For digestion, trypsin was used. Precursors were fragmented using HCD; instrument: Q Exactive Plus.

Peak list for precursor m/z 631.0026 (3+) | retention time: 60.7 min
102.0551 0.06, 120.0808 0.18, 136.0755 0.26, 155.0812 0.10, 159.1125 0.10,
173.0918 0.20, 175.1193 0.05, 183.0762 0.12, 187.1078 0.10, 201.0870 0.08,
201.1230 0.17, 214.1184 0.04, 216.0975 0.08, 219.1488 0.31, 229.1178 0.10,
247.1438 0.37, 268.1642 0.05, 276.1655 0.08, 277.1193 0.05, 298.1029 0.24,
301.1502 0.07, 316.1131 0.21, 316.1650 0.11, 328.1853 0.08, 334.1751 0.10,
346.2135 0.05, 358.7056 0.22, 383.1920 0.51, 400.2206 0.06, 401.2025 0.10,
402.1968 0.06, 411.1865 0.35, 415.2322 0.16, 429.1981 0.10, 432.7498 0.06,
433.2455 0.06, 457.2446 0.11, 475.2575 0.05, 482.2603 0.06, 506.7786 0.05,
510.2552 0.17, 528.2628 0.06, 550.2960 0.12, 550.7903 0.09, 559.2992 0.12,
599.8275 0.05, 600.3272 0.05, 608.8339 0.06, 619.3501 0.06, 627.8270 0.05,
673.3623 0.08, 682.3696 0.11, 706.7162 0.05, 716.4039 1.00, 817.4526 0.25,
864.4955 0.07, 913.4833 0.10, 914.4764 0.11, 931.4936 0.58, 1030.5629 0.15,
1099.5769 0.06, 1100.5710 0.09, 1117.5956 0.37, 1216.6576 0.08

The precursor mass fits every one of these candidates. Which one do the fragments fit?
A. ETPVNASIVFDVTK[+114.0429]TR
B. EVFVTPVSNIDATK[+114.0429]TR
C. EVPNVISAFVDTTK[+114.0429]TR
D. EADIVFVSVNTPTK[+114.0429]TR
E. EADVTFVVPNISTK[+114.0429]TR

D, EADIVFVSVNTPTK[+114.0429]TR.

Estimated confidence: 0.99
Peak annotations:
a1	102.0551
Imm-F	120.0808
int. VS-CO	159.1125
a2	173.0918
y1	175.1193
b2-H2O	183.0762
int. VS	187.1078
b2	201.0870
int. DI-CO	201.1230
int. VN	214.1184
int. NT	216.0975
int. VF-CO	219.1488
int. DI	229.1178
int. VF	247.1438
y2	276.1655
b3-H2O	298.1029
int. SVN	301.1502
b3	316.1131
int. FVS-H2O	316.1650
int. DIV	328.1853
int. FVS	334.1751
int. VFV	346.2135
y5++	358.7056
y6-H2O++	400.2206
a4	401.2025
int. SVNT	402.1968
b4-H2O	411.1865
b4	429.1981
int. VFVS	433.2455
y7-H2O++	457.2446
int. DIVF	475.2575
y8-H2O++	506.7786
b5-H2O	510.2552
b5	528.2628
y9-H2O++	550.2960
y9-NH3++	550.7903
y9++	559.2992
y10-H2O++	599.8275
y10-NH3++	600.3272
y10++	608.8339
y4	619.3501
y11-H2O++	673.3623
y11++	682.3696
y5	716.4039
y6	817.4526
y7-H2O	913.4833
y7-NH3	914.4764
y7	931.4936
y8	1030.5629
y9-H2O	1099.5769
y9-NH3	1100.5710
y9	1117.5956
y10	1216.6576